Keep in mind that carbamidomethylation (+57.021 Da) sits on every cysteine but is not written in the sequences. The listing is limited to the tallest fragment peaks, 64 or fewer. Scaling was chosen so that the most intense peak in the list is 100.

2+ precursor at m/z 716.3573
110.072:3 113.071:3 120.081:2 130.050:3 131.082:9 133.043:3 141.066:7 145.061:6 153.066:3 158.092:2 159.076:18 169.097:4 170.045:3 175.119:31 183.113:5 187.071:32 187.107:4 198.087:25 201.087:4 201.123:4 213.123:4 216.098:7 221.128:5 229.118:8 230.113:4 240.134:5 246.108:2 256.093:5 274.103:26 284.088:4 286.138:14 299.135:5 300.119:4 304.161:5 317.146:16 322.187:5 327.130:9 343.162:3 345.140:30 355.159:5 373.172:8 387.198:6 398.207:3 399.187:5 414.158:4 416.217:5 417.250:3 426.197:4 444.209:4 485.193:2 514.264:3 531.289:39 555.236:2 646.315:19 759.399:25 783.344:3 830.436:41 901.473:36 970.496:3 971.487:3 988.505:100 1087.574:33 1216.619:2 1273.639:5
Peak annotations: 175.12 y1; 304.16 y2; 417.25 y3; 531.29 y4; 646.32 y5; 759.40 y6; 830.44 y7; 901.47 y8; 988.51 y9; 1087.57 y10; 1216.62 y11; 1273.64 y12; 159.08 b2; 216.10 b3; 345.14 b4; 444.21 b5; 158.09 y1-NH3; 514.26 y4-NH3; 970.50 y9-H2O; 971.49 y9-NH3; 141.07 b2-H2O; 198.09 b3-H2O; 327.13 b4-H2O; 426.20 b5-H2O; 131.08 a2; 317.15 a4; 416.22 a5; 145.06 int(SG); 169.10 int(VS-H2O); 187.07 int(GE); 187.11 int(VS); 201.12 int(EV-CO); 229.12 int(EV); 230.11 int(SAA); 256.09 int(SGE-H2O); 274.10 int(SGE); 286.14 int(GEV); 343.16 int(LDN); 373.17 int(SGEV)
Proposed sequence: ASGEVSAALDNLER
Probability: 99%
Modifications: none | Elemental formula: C58H98N18O24 | Calculated monoisotopic mass: 1430.7001 Da | Backbone bonds with an ion: 12 of 13 | From protein: Spectrin alpha chain isoform X1 (LOC118262349, A0A9R0DVP7) | Residues: 438-451 | Protein's organism: Spodoptera frugiperda

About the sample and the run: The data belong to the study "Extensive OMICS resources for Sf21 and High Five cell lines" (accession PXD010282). Species in the dataset: Spodoptera frugiperda and Trichoplusia ni. Recorded for this sample: strain: Sf21; material: cells; extract: tryptic peptides, high pH reversed-phase prefractionated; method: MaxQuant Andromeda peak list, HCD FTMS. Proteins were cut into peptides with trypsin. Fragments with a clear isotope pattern were recalculated as singly charged ions.